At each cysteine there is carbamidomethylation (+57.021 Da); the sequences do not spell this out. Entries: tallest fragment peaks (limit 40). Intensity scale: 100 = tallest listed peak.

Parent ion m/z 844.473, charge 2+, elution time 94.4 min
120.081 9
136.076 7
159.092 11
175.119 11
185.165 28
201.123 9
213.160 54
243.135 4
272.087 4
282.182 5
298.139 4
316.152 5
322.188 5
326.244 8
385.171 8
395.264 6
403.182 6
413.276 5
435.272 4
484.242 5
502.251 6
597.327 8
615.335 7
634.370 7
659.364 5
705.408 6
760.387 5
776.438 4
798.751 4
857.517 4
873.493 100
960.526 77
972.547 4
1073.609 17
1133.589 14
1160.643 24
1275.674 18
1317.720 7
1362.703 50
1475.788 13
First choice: VLISDSLSPAAAQIFR - 0.99
PTMs: none | Theoretical neutral mass: 1686.9305 Da | Bonds covered: 13 of 15 | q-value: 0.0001 | Measured neutral mass: 1686.931 Da
Marked peaks: 120.081 (Imm-F), 175.119 (y1), 185.165 (a2), 201.123 (IS internal), 213.160 (b2), 298.139 (ISD-H2O internal), 316.152 (ISD internal), 322.188 (y2), 326.244 (b3), 395.264 (b4-H2O), 403.182 (ISDS internal), 413.276 (b4), 435.272 (y3), 597.327 (b6-H2O), 615.335 (b6), 634.370 (y5), 705.408 (y6), 776.438 (y7), 873.493 (y8), 960.526 (y9), 1073.609 (y10), 1160.643 (y11), 1275.674 (y12), 1362.703 (y13), 1475.788 (y14)

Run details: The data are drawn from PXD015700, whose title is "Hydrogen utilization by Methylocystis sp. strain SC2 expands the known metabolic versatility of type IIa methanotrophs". Source organism: Methylocystis hydrogenophila. Sample conditions: strain: SC2; material: cells. Peptides were generated by digestion with trypsin. The mass spectrometer was Q Exactive.